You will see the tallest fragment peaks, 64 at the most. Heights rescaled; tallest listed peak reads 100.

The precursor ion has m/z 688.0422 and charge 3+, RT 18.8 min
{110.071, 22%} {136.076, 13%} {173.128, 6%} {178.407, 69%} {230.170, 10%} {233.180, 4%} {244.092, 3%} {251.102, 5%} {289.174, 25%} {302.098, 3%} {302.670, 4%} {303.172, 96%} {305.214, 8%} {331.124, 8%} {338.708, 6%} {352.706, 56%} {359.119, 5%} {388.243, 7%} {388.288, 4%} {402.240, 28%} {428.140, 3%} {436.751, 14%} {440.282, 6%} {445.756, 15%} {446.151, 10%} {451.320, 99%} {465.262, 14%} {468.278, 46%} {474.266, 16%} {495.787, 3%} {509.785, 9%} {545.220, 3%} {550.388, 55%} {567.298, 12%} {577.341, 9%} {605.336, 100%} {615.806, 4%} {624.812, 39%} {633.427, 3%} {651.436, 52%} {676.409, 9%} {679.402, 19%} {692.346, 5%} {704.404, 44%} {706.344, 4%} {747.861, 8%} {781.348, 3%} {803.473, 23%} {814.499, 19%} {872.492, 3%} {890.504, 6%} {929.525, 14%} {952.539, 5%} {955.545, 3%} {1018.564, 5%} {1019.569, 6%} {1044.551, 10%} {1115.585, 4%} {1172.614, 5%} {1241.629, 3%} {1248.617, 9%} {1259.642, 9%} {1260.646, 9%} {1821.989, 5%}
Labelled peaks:
y1 451.32
y2 550.39
y3 651.44
y4 814.50
y5 929.53
y5²⁺ 465.26
y6 1044.55
y7 1115.59
y8 1172.61
y9 1259.64
b1 468.28
b2 605.34
b2²⁺ 303.17
b3 704.40
b3²⁺ 352.71
b4 803.47
b4²⁺ 402.24
b5 890.50
b5²⁺ 445.76
b6²⁺ 474.27
b7 1018.56
b7²⁺ 509.79
b8²⁺ 567.30
b9 1248.62
b9²⁺ 624.81
b10²⁺ 706.34
y3-H2O 633.43
y9-H2O 1241.63
b5-H2O 872.49
b5-H2O²⁺ 436.75
b9-H2O²⁺ 615.81
b11-H2O²⁺ 747.86
a1 440.28
a2 577.34
a3 676.41
internal GAD 244.09
internal ADD 302.10
internal SGAD 331.12
internal GADD 359.12
H immonium 110.07
Y immonium 136.08
intact tag 305.21
b7 iso1 1019.57
y9 iso1 1260.65
Potential peptides:
- [+304.2071]-YHVVSGADDYTVK[+304.2071]: firm
Mods: a TMTpro tag on the N-terminus and a TMTpro tag on K13; Elemental formula: C81[13C]14H146N18[15N]4O28; Calculated monoisotopic mass: 2061.1028 Da; Precursor mass error: +1.0 ppm; From protein: U3 small nucleolar RNA-associated protein 15 homolog (UTP15, Q8TED0); Species: Homo sapiens; Measured neutral mass: 2061.105 Da; Stretches of unproven order: none

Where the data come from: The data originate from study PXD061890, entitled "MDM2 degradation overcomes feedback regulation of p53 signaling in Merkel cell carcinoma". Sample origin: Homo sapiens. Cells lysed in 8 M urea/EPPS, reduced (TCEP), alkylated (iodoacetamide), methanol-chloroform precipitated, trypsin digested, TMT labelled and fractionated; analysed on Orbitrap Fusion Lumos. Digested with trypsin. Recorded with HCD fragmentation (instrument: Orbitrap Fusion Lumos).